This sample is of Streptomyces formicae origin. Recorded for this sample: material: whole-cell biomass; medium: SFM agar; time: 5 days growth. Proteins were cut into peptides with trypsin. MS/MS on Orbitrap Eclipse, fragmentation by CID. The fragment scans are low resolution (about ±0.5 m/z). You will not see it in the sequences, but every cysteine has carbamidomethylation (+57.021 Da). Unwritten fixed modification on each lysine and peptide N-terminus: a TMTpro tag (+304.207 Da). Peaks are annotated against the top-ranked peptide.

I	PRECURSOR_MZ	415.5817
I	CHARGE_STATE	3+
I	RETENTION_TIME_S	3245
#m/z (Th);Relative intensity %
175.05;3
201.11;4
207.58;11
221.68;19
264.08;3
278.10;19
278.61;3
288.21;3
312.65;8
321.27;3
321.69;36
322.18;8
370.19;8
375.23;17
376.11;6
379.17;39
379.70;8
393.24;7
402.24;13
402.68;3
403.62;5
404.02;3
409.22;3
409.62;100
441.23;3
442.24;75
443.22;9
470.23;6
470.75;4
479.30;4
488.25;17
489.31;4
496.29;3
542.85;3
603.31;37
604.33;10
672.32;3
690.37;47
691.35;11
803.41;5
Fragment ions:
409.62  p-18^3
442.24  b1
690.37  y6
379.17  b4^2
603.31  y5
321.69  b3^2
221.68  b1^2
278.10  b2^2
488.25  y4
375.23  y3
402.24  y7^2
691.35  y6+i
604.33  y5+i
443.22  b1+i
312.65  b3-18^2
370.19  b4-18^2
393.24  y7-18^2
376.11  y3+i
803.41  y7
479.30  b6^2
489.31  y4+i
672.32  y6-18
175.05  y1
288.21  y2
First choice: HLSDISIR [high]
Chemical formula: C48[13C]7H94N14[15N]2O16; Calculated monoisotopic mass: 1243.7209 Da; Matched intensity: 87%; Bonds covered: 7 of 7; From protein: Diaminobutyrate-pyruvate transaminase & L-2,4-diaminobutyrate decarboxylase (KY5_6408c, A0A291QIU2); Protein positions: 40-47; Species: Streptomyces formicae